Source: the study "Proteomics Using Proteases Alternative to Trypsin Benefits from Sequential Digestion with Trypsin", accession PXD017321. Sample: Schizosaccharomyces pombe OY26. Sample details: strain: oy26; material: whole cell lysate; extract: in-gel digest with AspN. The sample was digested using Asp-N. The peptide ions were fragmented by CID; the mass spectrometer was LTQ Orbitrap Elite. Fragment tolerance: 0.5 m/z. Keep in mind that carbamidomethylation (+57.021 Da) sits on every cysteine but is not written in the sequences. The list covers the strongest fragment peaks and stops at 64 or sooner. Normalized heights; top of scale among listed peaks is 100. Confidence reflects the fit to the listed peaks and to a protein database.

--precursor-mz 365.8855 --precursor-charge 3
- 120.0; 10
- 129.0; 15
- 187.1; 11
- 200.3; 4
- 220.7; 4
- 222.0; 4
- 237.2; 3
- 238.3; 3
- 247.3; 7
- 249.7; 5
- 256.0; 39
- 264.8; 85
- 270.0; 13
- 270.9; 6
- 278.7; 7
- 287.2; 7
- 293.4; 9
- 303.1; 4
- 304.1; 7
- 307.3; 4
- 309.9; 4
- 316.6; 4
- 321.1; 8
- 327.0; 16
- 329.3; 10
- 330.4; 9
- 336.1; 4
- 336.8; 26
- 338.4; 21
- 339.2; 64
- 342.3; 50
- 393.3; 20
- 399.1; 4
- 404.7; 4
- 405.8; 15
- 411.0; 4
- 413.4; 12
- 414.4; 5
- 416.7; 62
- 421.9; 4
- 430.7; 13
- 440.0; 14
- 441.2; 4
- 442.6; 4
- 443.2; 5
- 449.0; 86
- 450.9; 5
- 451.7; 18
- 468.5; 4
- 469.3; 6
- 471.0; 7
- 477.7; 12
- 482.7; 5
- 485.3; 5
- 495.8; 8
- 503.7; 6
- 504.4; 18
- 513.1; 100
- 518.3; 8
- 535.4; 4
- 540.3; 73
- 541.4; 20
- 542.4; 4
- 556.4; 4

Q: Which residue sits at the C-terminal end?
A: Alanine [A].

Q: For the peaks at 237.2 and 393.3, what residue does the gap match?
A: Here the gap is 156.1, a match for arginine (R) with its residue mass of 156.1.

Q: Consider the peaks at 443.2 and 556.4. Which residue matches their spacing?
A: The peaks are 113.2 apart, matching leucine or isoleucine (L/I) with residue mass 113.1.

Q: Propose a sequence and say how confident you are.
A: AKRSIFRFA (confidence 99%)

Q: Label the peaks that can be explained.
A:
mz,ion
120.0,imm F
200.3,b2
237.2,y2
342.3,y8^3
393.3,y3
430.7,b7^2
443.2,b4
449.0,y7^2
513.1,y8^2
540.3,y4
541.4,y4 13C
556.4,b5

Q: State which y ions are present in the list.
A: y2, y3, y4, y7 and y8.